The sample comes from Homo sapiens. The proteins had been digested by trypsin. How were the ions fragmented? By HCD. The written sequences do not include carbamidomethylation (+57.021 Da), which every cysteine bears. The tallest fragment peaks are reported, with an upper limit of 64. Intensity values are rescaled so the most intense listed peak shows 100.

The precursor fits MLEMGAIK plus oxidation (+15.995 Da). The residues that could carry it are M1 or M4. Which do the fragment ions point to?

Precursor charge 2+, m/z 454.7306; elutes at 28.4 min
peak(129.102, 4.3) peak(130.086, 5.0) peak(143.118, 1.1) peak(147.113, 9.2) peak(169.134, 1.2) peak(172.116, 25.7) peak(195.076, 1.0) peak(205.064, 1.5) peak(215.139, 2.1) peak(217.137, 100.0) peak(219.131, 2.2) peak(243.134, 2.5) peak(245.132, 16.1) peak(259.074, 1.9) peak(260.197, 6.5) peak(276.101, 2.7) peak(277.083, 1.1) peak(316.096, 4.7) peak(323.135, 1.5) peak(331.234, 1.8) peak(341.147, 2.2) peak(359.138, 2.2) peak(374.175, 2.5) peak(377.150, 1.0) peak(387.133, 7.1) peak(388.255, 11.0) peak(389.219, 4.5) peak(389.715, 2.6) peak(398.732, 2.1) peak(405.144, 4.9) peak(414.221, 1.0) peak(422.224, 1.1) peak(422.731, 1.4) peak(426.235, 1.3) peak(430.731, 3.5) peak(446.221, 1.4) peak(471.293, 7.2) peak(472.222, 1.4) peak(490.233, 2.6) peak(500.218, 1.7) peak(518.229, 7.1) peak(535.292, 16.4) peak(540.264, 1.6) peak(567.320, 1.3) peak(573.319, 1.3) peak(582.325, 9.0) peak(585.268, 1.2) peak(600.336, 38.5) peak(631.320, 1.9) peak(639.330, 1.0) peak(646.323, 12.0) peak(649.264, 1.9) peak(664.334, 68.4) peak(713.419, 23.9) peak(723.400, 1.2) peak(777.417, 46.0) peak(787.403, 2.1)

Site assignment: M4 (MLEM[Oxidation]GAIK). ion(s): y5 at 535.292, y6 at 664.334 and y7 at 777.417 | fits: M4 | does not fit: M1.

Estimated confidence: confident
Assigned peaks: [(147.113, "y1"), (260.197, "y2"), (331.234, "y3"), (388.255, "y4"), (535.292, "y5"), (664.334, "y6"), (777.417, "y7"), (245.132, "b2"), (374.175, "b3"), (649.264, "b6"), (129.102, "y1-H2O"), (130.086, "y1-NH3"), (471.293, "y5-CH4SO"), (600.336, "y6-CH4SO"), (646.323, "y6-H2O"), (713.419, "y7-CH4SO"), (585.268, "b6-CH4SO"), (217.137, "a2"), (422.731, "precursor-CH4SO++"), (446.221, "precursor-NH3++"), (205.064, "int M[Oxidation]G"), (215.139, "int LE-CO"), (243.134, "int LE"), (259.074, "int EM[Oxidation]-H2O"), (276.101, "int M[Oxidation]GA"), (277.083, "int EM[Oxidation]"), (405.144, "int EM[Oxidation]GA")]